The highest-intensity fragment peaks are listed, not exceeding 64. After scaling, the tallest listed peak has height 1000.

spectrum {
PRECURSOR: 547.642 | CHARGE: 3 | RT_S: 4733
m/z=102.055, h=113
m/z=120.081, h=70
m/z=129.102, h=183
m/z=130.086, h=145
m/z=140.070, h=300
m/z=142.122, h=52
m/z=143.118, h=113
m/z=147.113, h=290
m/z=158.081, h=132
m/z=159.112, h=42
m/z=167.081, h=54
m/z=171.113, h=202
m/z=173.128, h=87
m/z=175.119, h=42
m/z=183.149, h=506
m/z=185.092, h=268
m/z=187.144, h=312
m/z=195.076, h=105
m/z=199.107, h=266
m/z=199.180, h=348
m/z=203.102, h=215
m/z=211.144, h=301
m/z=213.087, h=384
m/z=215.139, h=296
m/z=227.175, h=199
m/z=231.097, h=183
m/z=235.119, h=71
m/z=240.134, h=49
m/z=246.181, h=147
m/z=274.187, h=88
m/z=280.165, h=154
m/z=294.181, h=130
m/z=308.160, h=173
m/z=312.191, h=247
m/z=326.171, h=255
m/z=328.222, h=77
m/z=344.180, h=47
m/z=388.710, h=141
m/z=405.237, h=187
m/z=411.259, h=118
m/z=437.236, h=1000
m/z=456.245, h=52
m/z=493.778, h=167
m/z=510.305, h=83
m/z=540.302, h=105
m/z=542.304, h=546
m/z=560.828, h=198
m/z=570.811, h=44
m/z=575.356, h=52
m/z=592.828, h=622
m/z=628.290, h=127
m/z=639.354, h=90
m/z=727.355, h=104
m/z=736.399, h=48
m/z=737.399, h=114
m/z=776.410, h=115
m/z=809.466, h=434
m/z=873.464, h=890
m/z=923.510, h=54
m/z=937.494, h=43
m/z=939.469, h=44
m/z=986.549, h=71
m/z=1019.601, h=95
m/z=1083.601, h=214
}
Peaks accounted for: 102.06 (a1); 120.08 (imm F); 129.10 (y1-H2O); 130.09 (y1-NH3); 147.11 (y1); 171.11 (int TP-CO); 173.13 (y3(2+)); 183.15 (int PL-CO); 187.14 (int TL-CO); 199.11 (int TP); 199.18 (int LI-CO); 203.10 (a2); 211.14 (int PL); 213.09 (b2-H2O); 215.14 (int TL); 227.18 (int LI); 231.10 (b2); 235.12 (int PH); 246.18 (y2); 294.18 (int ITP-H2O); 312.19 (int ITP); 326.17 (b3-H2O); 328.22 (y3-NH3); 344.18 (b3); 388.71 (y6(2+)); 405.24 (y7-CH4SO(2+)); 437.24 (y7(2+)); 493.78 (y8(2+)); 510.31 (y9-CH4SO(2+)); 540.30 (b5-H2O); 542.30 (y9(2+)); 560.83 (y10-CH4SO(2+)); 575.36 (y5-CH4SO); 592.83 (y10(2+)); 628.29 (int PHM(ox)FV); 639.35 (y5); 727.36 (int PHM(ox)FVV); 776.41 (y6); 809.47 (y7-CH4SO); 873.46 (y7); 986.55 (y8); 1019.60 (y9-CH4SO); 1083.60 (y9)
Rank 1: ETLITPLPHM(ox)FVVK 0.99
Mods: oxidation on M10; Formula: C77H125N17O20S; Monoisotopic mass: 1639.9008 Da; Share of listed intensity explained: 83%; Source protein: Succinate dehydrogenase [ubiquinone] iron-sulfur subunit, mitochondrial (AXG93_2278s1690, A0A176WFR5); Observed mass: 1639.904 Da; Residues the ladder does not order: E1-T2, M10-F11

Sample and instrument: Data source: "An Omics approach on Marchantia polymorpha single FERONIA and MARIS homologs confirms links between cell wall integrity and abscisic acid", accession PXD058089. The specimen is from Marchantia polymorpha. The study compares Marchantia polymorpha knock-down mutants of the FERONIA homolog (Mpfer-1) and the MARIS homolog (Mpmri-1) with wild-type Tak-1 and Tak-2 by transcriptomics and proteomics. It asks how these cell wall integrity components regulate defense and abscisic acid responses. The protease here was trypsin. Mass spectrometer Q Exactive Plus, fragmentation HCD.